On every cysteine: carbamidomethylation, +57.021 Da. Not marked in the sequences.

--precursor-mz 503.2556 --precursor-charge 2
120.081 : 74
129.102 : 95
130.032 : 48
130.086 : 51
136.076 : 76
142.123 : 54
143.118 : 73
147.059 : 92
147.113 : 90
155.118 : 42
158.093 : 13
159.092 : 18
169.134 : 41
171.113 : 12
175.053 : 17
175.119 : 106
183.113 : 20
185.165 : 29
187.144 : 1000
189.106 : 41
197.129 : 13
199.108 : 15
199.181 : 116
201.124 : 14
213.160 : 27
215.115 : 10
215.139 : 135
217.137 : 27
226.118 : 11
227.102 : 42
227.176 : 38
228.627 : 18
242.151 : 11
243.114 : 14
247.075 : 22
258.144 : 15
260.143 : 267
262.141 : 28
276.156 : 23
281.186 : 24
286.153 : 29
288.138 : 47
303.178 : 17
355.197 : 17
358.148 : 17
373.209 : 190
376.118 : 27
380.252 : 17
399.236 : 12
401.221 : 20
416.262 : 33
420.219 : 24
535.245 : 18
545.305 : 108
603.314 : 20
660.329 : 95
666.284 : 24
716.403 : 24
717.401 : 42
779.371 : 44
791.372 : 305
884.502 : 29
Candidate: TIMDELQR - secure, 99%
Formula: C41H72N12O15S; Matched intensity: 48%; Cleavages seen: 6 of 7; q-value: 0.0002; Observed mass: 1004.497 Da; Residues whose order the peaks leave open: T1-I2
Explained peaks: {"a2": 187.14, "y6": 791.37, "b2": 215.14, "y4": 545.31, "y1": 175.12, "y5": 660.33, "y3": 416.26, "y2-NH3": 286.15, "MDE internal": 376.12, "MD internal": 247.08, "y2": 303.18, "b2-H2O": 197.13, "y1-NH3": 158.09, "y3-NH3": 399.24, "LQ internal": 242.15}

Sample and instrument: Protease: trypsin. Instrument and fragmentation method: Q Exactive HF, HCD.